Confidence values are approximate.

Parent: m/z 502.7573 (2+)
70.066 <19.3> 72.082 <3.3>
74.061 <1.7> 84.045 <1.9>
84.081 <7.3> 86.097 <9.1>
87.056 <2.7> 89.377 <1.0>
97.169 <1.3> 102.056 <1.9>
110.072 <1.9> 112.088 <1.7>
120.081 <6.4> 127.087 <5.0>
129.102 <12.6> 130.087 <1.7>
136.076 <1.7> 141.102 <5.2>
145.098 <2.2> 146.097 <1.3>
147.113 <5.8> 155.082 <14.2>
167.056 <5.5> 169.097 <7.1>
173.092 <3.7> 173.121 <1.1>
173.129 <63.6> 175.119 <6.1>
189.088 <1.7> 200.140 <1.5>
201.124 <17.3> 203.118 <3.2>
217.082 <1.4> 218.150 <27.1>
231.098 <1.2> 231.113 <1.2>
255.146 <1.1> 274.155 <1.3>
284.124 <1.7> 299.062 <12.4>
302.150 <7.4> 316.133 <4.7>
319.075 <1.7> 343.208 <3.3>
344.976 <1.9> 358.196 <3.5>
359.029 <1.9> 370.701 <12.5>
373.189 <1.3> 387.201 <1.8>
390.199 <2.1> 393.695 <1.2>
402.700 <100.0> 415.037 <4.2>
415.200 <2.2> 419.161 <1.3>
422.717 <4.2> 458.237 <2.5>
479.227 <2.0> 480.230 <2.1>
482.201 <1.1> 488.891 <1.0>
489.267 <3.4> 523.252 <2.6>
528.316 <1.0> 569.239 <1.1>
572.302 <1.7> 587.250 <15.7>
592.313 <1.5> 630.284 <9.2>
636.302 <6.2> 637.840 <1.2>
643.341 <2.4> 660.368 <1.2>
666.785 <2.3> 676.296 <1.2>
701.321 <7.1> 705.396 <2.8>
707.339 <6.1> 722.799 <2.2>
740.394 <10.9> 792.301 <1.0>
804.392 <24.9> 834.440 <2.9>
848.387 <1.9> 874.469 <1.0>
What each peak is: 147.113 [y1], 218.150 [y2], 390.199 [y4], 489.267 [y5], 636.302 [y6], 707.339 [y7], 804.392 [y8], 402.700 [y8^2], 201.124 [b2], 129.102 [y1-H2O], 130.087 [y1-NH3], 200.140 [y2-H2O], 572.302 [y6-CH4SO], 643.341 [y7-CH4SO], 740.394 [y8-CH4SO], 370.701 [y8-CH4SO^2], 393.695 [y8-H2O^2], 173.129 [a2], 141.102 [internal PA-CO], 169.097 [internal PA], 316.133 [internal PAM(+15.99)], 415.200 [internal PAM(+15.99)V], 419.161 [internal M(+15.99)VGD], 587.250 [internal PAM(+15.99)VGD], 70.066 [imm(P)], 72.082 [imm(V)], 84.081 [imm(K-NH3)], 86.097 [imm(L/I)]
Best hit: SLPAM(+15.99)VGDAK (0.99)
Mods: oxidation on M5 | Error: -0.8 ppm | Intensity explained: 69% | Bonds covered: 7 of 9 | Species: Drosophila melanogaster | Precursor neutral mass: 1003.500 Da

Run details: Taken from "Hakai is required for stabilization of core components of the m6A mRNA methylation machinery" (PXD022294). The sample was prepared from Drosophila melanogaster. Conditions of this sample: strain: S2R+; material: cells; genotype: control knockdown (lacZ dsRNA). Proteins were proteolysed with trypsin. Which instrument and fragmentation? Q Exactive Plus and HCD.